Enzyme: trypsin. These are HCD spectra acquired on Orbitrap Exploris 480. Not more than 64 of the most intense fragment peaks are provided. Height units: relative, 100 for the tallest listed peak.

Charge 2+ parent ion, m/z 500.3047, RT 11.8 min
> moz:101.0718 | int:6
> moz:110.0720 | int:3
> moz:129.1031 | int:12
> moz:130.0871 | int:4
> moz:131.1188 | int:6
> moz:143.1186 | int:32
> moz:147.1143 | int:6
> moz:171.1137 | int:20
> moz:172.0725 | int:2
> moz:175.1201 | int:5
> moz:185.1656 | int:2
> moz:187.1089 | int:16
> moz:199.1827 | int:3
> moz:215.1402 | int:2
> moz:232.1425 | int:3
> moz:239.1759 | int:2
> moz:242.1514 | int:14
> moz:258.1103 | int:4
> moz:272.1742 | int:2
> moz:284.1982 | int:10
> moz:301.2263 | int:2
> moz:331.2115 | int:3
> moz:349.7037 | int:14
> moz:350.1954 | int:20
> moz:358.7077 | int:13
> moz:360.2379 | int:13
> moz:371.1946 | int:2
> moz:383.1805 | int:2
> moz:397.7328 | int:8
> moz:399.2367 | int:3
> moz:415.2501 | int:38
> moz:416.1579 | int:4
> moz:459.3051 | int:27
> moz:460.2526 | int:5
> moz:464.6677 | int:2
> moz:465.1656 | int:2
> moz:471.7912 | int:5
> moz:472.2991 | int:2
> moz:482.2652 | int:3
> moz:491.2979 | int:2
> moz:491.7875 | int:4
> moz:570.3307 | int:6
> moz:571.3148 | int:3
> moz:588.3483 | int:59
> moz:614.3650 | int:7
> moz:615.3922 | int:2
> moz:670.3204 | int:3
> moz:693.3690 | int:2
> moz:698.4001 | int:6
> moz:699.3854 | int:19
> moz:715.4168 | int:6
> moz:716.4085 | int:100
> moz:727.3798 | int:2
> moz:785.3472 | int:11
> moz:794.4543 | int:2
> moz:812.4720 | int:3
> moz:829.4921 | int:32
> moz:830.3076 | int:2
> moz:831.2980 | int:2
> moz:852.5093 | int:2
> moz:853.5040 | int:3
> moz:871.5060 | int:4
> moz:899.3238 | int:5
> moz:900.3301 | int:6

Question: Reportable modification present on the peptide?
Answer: Negative.

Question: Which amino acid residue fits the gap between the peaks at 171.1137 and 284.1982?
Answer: The separation is 113.0845, consistent with leucine or isoleucine (L/I) at residue mass 113.0841.

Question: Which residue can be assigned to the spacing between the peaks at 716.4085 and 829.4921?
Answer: The match is leucine or isoleucine (L/I): gap 113.0836, residue mass 113.0841.

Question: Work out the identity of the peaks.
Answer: 147.1143 (y1 +K) | 360.2379 (y3 +GR) | 459.3051 (y4 +V) | 588.3483 (y5 +E) | 716.4085 (y6 +Q) | 358.7077 (y6(2+)) | 829.4921 (y7 +I) | 415.2501 (y7(2+)) | 471.7912 (y8(2+) +L) | 171.1137 (b2 +GL) | 284.1982 (b3 +I) | 129.1031 (y1-H2O) | 130.0871 (y1-NH3) | 698.4001 (y6-H2O) | 699.3854 (y6-NH3) | 349.7037 (y6-H2O(2+)) | 350.1954 (y6-NH3(2+)) | 812.4720 (y7-NH3) | 143.1186 (a2) | 491.2979 (prec-H2O(2+)) | 491.7875 (prec-NH3(2+)) | 242.1514 (int. IQ) | 258.1103 (int. QE) | 371.1946 (int. IQE) | 101.0718 (Q immonium)

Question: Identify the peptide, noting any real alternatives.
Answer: GLIQEVGRK
Confidence: 99%

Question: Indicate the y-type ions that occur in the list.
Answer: y1, y3, y4, y5, y6, y7 and y8.